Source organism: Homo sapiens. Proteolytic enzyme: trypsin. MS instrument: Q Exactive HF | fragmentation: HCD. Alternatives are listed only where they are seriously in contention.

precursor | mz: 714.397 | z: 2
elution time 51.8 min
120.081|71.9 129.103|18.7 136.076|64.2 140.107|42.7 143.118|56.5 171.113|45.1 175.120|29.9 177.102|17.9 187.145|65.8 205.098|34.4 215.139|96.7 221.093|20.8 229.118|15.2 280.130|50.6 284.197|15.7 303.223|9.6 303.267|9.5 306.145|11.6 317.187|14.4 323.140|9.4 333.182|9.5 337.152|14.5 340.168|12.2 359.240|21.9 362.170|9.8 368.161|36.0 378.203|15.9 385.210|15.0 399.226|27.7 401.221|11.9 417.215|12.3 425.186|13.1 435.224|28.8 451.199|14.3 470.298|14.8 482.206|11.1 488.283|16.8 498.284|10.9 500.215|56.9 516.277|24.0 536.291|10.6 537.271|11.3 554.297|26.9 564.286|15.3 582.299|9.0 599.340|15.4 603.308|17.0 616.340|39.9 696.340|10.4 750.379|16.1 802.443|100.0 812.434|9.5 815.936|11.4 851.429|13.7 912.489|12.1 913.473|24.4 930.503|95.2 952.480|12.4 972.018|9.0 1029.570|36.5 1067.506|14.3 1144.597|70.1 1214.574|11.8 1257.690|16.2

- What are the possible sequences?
  GILDVQSVQEK(+56.03)R [0.90]

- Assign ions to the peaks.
  143.118: a(2)+
171.113: b(2)+
175.120: y(1)+
284.197: b(3)+
359.240: y(2)+
399.226: b(4)+
488.283: y(3)+
564.286: y(9)-NH3++
616.340: y(4)+
802.443: y(6)+
912.489: y(7)-H2O+
913.473: y(7)-NH3+
930.503: y(7)+
1029.570: y(8)+
1144.597: y(9)+
1257.690: y(10)+